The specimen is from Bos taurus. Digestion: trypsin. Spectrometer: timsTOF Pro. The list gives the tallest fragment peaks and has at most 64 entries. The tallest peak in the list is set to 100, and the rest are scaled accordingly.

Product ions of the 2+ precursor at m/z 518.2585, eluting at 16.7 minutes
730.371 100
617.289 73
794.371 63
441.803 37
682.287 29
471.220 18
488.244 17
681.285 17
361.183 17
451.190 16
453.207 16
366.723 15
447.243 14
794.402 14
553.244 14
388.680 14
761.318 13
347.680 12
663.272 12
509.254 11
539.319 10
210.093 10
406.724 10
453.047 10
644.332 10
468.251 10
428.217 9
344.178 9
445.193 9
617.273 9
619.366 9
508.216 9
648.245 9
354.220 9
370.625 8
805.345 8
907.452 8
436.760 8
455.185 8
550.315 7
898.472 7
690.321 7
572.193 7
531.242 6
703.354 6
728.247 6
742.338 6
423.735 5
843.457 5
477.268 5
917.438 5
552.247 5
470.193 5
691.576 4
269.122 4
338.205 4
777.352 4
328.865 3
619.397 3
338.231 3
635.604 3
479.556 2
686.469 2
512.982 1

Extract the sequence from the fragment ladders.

The precursor at m/z 518.2585, charge 2+, has a neutral mass of 1034.502 Da.

From a start of water plus a proton (19.018), the y ions read from the C-terminal end:
y? 451.190: +432.172 = an unread stretch
y? 552.247: +101.057 = T
y? 681.285: +129.038 = E
y? 794.371: +113.086 = L/I
y? 907.452: +113.081 = L/I
Gap between the last y ion and the whole peptide (MH+): 128.06 = Q

Sequence with mass gaps: QLLET(432.172 Da). Each L may be isoleucine.

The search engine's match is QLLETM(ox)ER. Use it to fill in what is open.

M(ox)ER accounts for the 432.172 gap (calc. 432.179).
Peptide mass: 1034.507 Da (calculated).

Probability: 0.99
Interpreted peaks: 338.205 is b3-NH3, 388.680 is y6-H2O 2+, 451.190 is y3, 488.244 is y4-CH4SO, 509.254 is precursor-H2O 2+, 552.247 is y4, 617.289 is y5-CH4SO, 663.272 is y5-H2O, 681.285 is y5, 730.371 is y6-CH4SO, 777.352 is y6-NH3, 794.371 is y6, 843.457 is y7-CH4SO, 907.452 is y7